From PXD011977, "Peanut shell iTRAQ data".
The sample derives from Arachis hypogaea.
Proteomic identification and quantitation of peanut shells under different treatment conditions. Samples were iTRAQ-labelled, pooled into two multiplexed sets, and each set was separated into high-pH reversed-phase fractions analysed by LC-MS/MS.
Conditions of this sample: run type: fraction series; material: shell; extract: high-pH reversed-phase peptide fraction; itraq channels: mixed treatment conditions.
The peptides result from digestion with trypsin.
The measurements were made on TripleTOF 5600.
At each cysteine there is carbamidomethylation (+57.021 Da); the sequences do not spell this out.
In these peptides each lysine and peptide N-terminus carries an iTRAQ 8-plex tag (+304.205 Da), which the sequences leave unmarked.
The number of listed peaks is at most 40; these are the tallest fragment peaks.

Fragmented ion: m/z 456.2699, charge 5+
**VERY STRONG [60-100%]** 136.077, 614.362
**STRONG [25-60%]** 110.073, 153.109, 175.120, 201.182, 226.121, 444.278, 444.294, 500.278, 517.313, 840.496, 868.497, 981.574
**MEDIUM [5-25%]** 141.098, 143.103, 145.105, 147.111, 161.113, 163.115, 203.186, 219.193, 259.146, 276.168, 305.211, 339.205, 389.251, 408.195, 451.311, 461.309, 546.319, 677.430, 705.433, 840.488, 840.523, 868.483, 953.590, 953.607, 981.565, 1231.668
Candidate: RPFYLYSKPQITR [0.99]
Elemental formula: C93[13C]14H169N27[15N]2O25; Precursor error: -5.4 ppm; Bond coverage: 10 of 12; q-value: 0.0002; Measured neutral mass: 2276.313 Da
Ion assignments:
136.077	imm(Y)
175.120	y1
276.168	y2
305.211	cleaved tag
339.205	internal-PQI
389.251	y3
461.309	b1
500.278	y4-NH3
517.313	y4
614.362	y5
677.430	a3
705.433	b3
868.497	b4
953.590	a5
981.574	b5
1231.668	b7